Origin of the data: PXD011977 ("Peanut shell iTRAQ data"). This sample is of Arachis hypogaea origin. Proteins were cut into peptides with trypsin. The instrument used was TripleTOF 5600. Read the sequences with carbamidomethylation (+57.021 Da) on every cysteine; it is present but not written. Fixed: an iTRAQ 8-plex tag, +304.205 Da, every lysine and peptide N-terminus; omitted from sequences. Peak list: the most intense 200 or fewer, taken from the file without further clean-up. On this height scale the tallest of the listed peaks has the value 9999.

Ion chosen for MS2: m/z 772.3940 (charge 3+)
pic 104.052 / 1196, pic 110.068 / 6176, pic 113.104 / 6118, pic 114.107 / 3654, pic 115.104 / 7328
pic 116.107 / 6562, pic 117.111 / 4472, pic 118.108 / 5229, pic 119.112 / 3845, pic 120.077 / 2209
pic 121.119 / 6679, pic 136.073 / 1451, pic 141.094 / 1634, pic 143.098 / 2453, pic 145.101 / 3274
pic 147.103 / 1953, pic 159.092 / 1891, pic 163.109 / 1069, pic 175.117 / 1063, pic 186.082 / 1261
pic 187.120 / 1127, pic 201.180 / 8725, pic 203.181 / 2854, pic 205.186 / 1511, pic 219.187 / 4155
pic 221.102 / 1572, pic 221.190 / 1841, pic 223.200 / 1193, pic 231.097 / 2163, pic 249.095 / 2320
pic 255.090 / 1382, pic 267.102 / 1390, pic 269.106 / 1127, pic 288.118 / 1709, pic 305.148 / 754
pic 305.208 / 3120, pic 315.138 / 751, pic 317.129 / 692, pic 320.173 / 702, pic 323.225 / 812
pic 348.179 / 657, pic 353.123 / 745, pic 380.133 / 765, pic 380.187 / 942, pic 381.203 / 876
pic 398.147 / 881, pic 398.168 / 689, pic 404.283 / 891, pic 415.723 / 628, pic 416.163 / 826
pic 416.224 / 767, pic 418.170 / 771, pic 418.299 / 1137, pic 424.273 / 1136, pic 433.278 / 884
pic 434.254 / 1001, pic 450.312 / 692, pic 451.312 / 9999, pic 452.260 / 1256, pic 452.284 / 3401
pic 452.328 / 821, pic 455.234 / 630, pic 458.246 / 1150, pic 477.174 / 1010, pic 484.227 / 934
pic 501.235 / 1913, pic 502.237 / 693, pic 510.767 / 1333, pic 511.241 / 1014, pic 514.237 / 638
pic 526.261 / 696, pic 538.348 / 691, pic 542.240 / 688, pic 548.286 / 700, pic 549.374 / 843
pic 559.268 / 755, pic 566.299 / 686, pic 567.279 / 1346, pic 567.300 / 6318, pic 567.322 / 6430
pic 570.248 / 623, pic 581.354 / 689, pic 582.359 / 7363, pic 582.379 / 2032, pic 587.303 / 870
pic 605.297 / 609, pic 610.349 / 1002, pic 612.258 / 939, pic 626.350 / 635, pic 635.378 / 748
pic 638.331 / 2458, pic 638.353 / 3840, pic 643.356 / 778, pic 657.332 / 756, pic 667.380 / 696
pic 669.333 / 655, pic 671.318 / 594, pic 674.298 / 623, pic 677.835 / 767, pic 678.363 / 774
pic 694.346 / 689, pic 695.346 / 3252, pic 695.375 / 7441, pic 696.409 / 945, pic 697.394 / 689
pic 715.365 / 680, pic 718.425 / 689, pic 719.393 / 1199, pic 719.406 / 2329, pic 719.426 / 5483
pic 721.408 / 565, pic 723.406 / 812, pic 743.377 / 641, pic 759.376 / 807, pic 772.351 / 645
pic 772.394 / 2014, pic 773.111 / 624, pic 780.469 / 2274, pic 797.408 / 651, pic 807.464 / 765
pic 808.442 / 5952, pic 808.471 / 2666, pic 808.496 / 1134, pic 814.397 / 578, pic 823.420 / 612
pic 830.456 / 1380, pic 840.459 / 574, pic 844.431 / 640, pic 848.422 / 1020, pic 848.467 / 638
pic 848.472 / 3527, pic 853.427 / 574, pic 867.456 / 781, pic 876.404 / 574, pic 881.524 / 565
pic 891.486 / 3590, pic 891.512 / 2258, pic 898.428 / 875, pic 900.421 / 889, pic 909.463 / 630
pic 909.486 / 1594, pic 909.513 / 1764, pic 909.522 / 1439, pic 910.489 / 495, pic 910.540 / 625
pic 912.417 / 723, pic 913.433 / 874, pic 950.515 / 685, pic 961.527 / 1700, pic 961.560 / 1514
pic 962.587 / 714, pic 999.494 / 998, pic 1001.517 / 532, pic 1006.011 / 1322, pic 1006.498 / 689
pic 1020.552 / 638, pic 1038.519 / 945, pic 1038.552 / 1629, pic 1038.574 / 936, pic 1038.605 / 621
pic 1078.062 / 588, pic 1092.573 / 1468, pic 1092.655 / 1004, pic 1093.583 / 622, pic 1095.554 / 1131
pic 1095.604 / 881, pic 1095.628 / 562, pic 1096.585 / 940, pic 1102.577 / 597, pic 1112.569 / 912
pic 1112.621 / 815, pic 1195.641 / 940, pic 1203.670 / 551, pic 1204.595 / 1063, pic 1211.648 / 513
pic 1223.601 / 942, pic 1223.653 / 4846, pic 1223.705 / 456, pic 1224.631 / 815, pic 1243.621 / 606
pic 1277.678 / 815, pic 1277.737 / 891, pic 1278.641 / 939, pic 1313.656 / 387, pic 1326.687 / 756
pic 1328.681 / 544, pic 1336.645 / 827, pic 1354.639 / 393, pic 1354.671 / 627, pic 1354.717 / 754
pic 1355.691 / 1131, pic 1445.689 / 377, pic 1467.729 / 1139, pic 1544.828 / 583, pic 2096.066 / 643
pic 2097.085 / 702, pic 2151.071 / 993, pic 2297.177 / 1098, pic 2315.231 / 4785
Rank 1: FDAGLTEGQMIEHMK
Probability: 99%
Mods: only the fixed ones
Molecular formula: C87[13C]14H163N25[15N]2O30S2
Bond coverage: 14 of 14
Order taken from the database: none
Marked peaks: 104.052 imm M, 110.068 imm H, 113.104 tag reporter, 114.107 tag reporter, 115.104 tag reporter, 116.107 tag reporter, 117.111 tag reporter, 118.108 tag reporter, 119.112 tag reporter, 121.119 tag reporter, 288.118 int TEG, 317.129 int GQM, 398.147 int EHM, 415.723 y4-H2O++, 416.224 y4-NH3++, 451.312 y1, 452.284 b1, 567.300 b2, 582.359 y2, 610.349 a3, 638.353 b3, 695.346 y9-NH3++, 695.375 b4, 719.426 y3, 808.442 b5, 830.456 y4-H2O, 848.472 y4, 891.486 b6-H2O, 909.486 b6, 910.489 b6 iso1, 961.560 y5, 1038.552 b7, 1092.573 y6, 1093.583 y6 iso1, 1095.554 b8, 1223.601 b9, 1277.678 y8, 1336.645 b10-H2O, 1354.671 b10, 1467.729 b11